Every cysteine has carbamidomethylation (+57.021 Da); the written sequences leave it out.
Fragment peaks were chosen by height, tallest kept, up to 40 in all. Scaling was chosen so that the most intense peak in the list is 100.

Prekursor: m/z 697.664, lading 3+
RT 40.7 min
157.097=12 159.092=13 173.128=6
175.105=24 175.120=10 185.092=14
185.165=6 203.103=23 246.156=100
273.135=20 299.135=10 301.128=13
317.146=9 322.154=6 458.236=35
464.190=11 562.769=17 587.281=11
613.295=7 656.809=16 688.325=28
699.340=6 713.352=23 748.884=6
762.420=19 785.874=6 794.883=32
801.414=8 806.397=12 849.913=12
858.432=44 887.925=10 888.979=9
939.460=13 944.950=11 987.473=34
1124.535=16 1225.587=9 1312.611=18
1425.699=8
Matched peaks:
y1 +R	175.120
y2 +A	246.156
y4 +PD	458.236
y5 +E	587.281
y6 +T	688.325
y7 +L	801.414
y8 +G	858.432
y9 +E	987.473
y10 +H	1124.535
y10 2+	562.769
y11 +T	1225.587
y11 2+	613.295
y12 +S	1312.611
y12 2+	656.809
y13 +L	1425.699
y13 2+	713.352
y14 2+ +Y	794.883
y15 2+ +W	887.925
y16 2+ +N	944.950
b2 +TT	203.103
b3 +N	317.146
y14-H2O 2+	785.874
b2-H2O	185.092
b3-H2O	299.135
a2	175.105
internal-NW-CO	273.135
internal-NW	301.128
internal-NWY	464.190
imm. W	159.092
Peptide call: TTNWYLSTHEGLTEPDAR [0.99]
PTMs: none; Chemical formula: C91H135N25O32; Calculated monoisotopic mass: 2089.9705 Da; Protein: 3-oxoacyl-[acyl-carrier-protein] reductase (FRAAL3528, Q0RJY9)

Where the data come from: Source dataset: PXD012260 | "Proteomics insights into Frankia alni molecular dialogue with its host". The sample originates from Frankia alni ACN14a. The sample: strain: ACN14a. Digestion of the proteins employed trypsin. These spectra were measured on Q Exactive.